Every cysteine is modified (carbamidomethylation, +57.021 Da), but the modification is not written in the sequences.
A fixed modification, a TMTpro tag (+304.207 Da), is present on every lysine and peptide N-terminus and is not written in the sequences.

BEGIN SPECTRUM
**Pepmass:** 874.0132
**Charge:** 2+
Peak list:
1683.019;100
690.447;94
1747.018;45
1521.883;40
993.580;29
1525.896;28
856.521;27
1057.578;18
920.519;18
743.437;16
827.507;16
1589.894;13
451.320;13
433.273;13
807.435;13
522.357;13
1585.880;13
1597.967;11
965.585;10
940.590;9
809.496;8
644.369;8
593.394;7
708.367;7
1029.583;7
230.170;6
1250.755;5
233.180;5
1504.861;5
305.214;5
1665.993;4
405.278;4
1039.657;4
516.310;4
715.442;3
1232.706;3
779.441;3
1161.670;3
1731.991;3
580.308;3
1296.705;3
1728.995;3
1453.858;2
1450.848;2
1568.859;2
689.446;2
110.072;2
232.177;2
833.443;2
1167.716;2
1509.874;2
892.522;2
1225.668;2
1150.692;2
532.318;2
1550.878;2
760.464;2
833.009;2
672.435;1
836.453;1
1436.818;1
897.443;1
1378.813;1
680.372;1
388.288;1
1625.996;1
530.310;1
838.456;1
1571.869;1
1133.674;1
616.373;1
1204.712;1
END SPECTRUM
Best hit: QM(+15.99)QVLHPAAK
Reliability: secure, 99%
PTMs: oxidation on M2
Chemical formula: C65[13C]14H133N17[15N]4O20S
Theoretical neutral mass: 1746.0108 Da
Share of listed intensity explained: 58%
Bond coverage: 9 of 9
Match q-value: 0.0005
Protein: T-complex protein 1 subunit delta (CCT4, A0A9F2R656)
Protein positions: 84-93
Organism: Python bivittatus
Measured neutral mass: 1746.012 Da
Order not fixed by the main ion series: none
Interpreted peaks:
imm. H	110.072
whole tag	305.214
a1	405.278
b1	433.273
y1	451.320
b2-CH4SO	516.310
y2	522.357
b2	580.308
y3	593.394
b3-CH4SO	644.369
y4-H2O	672.435
a3	680.372
y4	690.447
b3	708.367
b4-CH4SO	743.437
a4	779.441
b4	807.435
y5	827.507
b5-CH4SO	856.521
a5	892.522
b5	920.519
y6	940.590
b6-CH4SO	993.580
a6	1029.583
y7	1039.657
b6	1057.578
y8-NH3	1150.692
b8-CH4SO	1161.670
y8	1167.716
b8	1225.668
b9-CH4SO	1232.706
y9-CH4SO	1250.755
b9	1296.705
precursor	1747.018

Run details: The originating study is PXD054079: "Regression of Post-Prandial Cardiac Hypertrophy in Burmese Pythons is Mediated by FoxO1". Taxonomy: Python bivittatus. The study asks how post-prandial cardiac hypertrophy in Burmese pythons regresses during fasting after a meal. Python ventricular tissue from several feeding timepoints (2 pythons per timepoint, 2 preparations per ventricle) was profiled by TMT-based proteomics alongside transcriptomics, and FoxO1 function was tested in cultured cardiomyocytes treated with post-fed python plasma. Conditions of this sample: material: heart ventricle tissue; mixed: pooled feeding timepoints (TMT multiplex). The digestion used trypsin. The data come from Q Exactive HF-X. The software merged each recognised isotope cluster into one peak at charge 1.